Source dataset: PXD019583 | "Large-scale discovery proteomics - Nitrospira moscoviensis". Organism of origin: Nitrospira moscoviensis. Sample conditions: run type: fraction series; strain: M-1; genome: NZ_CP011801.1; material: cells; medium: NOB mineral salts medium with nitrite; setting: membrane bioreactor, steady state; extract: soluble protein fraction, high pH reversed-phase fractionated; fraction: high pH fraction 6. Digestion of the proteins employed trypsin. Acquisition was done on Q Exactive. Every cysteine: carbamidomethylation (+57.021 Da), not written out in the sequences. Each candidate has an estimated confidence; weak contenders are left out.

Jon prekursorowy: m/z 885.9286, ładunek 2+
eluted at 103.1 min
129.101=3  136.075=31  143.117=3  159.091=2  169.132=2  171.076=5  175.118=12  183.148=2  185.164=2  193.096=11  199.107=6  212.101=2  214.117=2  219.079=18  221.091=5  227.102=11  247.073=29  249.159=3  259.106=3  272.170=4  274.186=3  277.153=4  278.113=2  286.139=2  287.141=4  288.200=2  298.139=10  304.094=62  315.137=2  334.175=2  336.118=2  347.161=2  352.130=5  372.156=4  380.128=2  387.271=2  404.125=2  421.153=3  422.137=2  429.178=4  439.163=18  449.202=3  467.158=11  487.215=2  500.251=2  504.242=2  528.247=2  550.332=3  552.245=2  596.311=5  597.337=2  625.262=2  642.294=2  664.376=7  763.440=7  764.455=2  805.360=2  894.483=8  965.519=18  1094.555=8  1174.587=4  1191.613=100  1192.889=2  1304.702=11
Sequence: DMGYLPEAMVNYLVR
Confidence: 0.99
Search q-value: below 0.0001 | Measured neutral mass: 1769.843 Da
Fragment annotation: 175.118 y1, 274.186 y2, 387.271 y3, 550.332 y4, 664.376 y5, 763.440 y6, 894.483 y7, 965.519 y8, 1094.555 y9, 1191.613 y10, 596.311 y10²⁺, 1304.702 y11, 247.073 b2, 304.094 b3, 467.158 b4, 1174.587 y10-NH3, 219.079 a2, 439.163 a4, 193.096 int GY-CO, 199.107 int PE-CO, 214.117 int VN, 221.091 int GY, 227.102 int PE, 249.159 int YL-CO, 277.153 int YL, 278.113 int NY, 298.139 int PEA, 334.175 int GYL, 352.130 int MGY, 429.178 int PEAM, 528.247 int PEAMV, 136.075 immonium Y